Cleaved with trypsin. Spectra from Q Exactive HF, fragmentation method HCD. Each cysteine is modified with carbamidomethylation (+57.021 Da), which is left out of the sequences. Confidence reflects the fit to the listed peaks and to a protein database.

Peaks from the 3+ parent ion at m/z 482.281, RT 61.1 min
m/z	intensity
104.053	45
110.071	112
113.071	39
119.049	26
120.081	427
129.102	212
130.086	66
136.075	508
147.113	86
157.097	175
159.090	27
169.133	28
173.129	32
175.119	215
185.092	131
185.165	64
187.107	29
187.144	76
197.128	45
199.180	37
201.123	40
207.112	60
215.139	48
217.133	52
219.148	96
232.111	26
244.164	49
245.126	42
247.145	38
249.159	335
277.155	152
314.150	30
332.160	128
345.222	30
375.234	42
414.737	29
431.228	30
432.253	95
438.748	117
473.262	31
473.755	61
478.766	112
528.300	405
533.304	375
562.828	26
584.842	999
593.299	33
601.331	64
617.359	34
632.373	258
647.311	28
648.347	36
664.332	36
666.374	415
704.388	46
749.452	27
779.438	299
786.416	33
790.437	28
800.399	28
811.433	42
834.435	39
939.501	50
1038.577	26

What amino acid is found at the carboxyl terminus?
R, arginine.

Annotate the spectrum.
y1 +R 175.12, y3 +TV 375.23, y5 +PE 601.33, y7^2 +AR 414.74, y8^2 +Q 478.77, y9^2 +V 528.30, y10^2 +I 584.84, y11^2 +Y 666.37, b2 +LY 277.16, b5 +IVQ 617.36, y7-NH3 811.43, y8-NH3 939.50, a2 249.16, int TV-CO 173.13, int TV 201.12, immonium Y 136.08

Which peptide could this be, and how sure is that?
LYIVQARPETVR
Confidence in the match: 0.99

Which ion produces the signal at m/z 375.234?
It is y3 at m/z 375.234: the last 3 residues (TVR), charge 1+.

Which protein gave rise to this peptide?
Phosphoenolpyruvate synthase (ppsA, A0A380BLJ8, Shewanella algae), residues 325 to 336 (shared; other genes: 1).